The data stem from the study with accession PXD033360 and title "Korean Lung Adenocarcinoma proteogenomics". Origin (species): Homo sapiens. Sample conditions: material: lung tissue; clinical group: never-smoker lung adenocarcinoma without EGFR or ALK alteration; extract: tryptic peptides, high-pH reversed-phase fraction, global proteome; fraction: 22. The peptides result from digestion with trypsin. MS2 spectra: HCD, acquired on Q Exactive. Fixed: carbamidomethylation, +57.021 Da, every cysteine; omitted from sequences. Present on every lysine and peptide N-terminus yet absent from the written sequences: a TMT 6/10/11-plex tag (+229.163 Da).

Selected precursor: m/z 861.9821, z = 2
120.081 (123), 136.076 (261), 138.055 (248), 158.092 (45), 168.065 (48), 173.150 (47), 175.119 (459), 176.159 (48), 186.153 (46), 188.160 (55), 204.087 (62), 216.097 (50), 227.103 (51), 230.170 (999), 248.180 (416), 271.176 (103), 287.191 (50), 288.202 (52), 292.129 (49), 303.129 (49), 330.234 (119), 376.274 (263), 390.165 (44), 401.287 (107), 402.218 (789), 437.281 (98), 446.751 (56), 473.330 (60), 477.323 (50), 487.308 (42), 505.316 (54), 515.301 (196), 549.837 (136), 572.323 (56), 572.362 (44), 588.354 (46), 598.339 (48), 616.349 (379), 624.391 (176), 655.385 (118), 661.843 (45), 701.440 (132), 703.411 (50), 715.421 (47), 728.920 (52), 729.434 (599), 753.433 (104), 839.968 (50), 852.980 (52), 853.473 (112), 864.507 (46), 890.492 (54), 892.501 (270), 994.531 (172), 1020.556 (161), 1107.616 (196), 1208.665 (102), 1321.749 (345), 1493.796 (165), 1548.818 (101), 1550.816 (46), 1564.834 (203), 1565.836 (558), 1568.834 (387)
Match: GDLTLYQSNTILR, secure
Matched intensity: 58%
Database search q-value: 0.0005
Protein match: Glutathione S-transferase P (GSTP1, P09211)
Residues: 59-71
Species: Homo sapiens
Observed mass: 1721.950 Da
Order not shown by the fragments: S8-T10
Fragment assignments:
136.076	Y immonium
158.092	y1-17
175.119	y1
216.097	internal QS
230.170	whole tag
271.176	y2-17
287.191	b1
288.202	y2
292.129	internal YQ
303.129	internal SNT
401.287	y3
402.218	b2
487.308	a3
515.301	b3
588.354	a4
598.339	b4-18
616.349	b4
701.440	a5
703.411	y6
729.434	b5
852.980	p-18(2+)
853.473	p-17(2+)
864.507	a6
892.501	b6
994.531	y8
1020.556	b7
1107.616	y9
1208.665	y10
1321.749	y11